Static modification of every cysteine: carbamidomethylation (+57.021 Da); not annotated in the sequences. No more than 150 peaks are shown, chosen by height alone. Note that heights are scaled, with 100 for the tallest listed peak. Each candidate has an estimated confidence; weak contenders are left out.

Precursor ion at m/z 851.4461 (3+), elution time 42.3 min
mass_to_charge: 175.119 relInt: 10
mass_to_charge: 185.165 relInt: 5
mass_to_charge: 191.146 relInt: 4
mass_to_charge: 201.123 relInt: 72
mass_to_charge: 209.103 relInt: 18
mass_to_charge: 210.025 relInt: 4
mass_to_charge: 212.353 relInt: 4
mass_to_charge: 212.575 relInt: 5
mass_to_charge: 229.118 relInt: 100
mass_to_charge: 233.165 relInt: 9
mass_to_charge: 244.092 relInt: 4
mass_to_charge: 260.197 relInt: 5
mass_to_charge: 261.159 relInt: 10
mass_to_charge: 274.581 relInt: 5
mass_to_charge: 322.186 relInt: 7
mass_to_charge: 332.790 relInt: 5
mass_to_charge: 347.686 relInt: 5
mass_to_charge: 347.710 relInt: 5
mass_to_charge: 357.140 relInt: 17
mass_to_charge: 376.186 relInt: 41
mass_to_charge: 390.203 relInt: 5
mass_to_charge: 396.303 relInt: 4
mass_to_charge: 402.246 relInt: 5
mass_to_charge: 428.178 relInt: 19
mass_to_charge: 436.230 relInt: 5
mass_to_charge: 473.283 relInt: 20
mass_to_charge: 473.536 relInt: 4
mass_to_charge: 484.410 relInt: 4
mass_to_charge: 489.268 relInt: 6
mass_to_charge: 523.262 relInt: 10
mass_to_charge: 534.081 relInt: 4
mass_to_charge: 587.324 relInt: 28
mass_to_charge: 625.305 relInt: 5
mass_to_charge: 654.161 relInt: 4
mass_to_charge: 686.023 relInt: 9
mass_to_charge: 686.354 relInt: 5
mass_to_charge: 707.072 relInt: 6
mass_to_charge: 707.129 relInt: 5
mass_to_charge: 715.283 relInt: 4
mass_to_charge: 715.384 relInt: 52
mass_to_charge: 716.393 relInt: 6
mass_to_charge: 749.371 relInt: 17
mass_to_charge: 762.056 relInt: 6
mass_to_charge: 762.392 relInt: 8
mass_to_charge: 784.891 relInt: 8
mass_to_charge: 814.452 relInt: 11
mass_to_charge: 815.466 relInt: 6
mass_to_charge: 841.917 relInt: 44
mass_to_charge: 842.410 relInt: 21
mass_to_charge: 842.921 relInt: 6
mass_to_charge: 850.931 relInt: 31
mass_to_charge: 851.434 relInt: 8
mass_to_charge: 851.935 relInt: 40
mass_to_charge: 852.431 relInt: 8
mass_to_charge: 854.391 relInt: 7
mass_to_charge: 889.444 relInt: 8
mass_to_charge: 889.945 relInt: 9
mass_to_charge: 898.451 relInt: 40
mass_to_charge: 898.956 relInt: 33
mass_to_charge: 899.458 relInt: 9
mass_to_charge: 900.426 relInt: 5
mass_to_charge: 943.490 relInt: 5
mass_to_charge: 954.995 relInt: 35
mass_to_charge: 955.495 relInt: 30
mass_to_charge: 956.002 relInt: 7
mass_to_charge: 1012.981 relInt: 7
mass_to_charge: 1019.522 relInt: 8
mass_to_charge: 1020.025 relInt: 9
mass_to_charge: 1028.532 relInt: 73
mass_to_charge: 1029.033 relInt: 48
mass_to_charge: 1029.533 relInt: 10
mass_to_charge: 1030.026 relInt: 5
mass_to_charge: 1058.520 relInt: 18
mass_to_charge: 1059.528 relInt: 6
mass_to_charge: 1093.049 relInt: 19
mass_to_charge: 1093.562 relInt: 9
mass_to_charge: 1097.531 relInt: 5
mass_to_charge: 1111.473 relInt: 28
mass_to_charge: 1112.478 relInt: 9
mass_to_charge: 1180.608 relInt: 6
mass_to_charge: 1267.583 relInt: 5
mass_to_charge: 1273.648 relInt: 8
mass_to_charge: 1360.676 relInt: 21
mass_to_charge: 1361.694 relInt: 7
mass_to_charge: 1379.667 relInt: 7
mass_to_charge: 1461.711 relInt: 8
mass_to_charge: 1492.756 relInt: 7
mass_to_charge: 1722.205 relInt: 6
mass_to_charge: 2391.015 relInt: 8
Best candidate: (carb)-PKVEFLLNAHSSKDEVQNAVQR
Confidence: 99%
Modifications: carbamylation on the N-terminus | Elemental formula: C110H178N34O36 | Calculated monoisotopic mass: 2551.3143 Da | Bond coverage: 18 of 21 | Order not shown by the fragments: P1-K2, S12-K13, V20-Q21
Fragment assignments:
int VE 229.118
y18++ 1028.532
int VE-CO 201.123
y6+ 715.384
y18++ M+1 1029.033
y15++ 841.917
int VEF 376.186
y16++ 898.451
y17++ 954.995
y16++ M+1 898.956
y17++ M+1 955.495
y5+ 587.324
y12+ 1360.676
y4+ 473.283
y19++ 1093.049
int AH 209.103
y9+ 1058.520
y13++ 749.371
y7+ 814.452
int FL 261.159
y1+ 175.119
y18++ M+2 1029.533
y16-NH3++ 889.945
int FL-CO 233.165
y16++ M+2 899.458
y18-H2O++ M+1 1020.025
y14++ 784.891
y20+++ M+1 762.392
y11+ 1273.648
y16-H2O++ 889.444
y18-H2O++ 1019.522
y17++ M+2 956.002
int VEFL 489.268
y9+ M+1 1059.528
y6+ M+1 716.393
b21-H2O++ 1180.608
y20+++ 762.056
int EFL 390.203
y8+ 943.490
y3+ 402.246
y18++ M+3 1030.026
int LNAH 436.230

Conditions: Sample from Homo sapiens. The sample: strain: primary adipose-derived stem cells; medium: StemPro E8 serum- and albumin-free medium; time: 24 h preconditioning; method: nanoUPLC C18 reversed phase, Q Exactive Plus, positive mode, label-free. Fragmentation | HCD.